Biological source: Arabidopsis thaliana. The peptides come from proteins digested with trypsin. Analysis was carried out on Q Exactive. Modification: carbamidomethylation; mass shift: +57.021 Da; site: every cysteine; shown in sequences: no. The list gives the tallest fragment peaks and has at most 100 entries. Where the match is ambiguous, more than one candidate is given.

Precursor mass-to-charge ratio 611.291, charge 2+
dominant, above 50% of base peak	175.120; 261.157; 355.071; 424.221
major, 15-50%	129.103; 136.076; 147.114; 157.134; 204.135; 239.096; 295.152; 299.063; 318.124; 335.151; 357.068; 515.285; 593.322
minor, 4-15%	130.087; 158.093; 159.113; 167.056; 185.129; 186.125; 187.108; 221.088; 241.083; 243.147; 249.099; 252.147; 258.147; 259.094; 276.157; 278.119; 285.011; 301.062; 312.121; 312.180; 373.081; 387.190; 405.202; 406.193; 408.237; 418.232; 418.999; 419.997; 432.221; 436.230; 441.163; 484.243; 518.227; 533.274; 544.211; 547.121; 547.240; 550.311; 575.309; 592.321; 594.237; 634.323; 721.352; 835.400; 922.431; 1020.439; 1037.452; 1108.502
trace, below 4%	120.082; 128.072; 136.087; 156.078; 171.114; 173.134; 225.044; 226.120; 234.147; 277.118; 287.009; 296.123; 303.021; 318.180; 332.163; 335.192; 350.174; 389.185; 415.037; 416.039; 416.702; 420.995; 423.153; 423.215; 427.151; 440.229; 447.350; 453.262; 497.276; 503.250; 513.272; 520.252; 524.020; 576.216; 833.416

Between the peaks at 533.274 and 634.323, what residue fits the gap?
For a gap of 101.049, the match is threonine (T), with residue mass 101.048.

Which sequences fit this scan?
{"LADSNSTTNGNK": "99%"}

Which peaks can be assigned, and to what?
ion	m/z
y1-H2O	129.103
y1-NH3	130.087
y1	147.114
a2	157.134
b2	185.129
y2-H2O	243.147
y2	261.157
y3	318.180
b4	387.190
y4	432.221
y5	533.274
y6	634.323
y7	721.352
y8	835.400
y9	922.431
y10-NH3	1020.439
y10	1037.452
y11	1108.502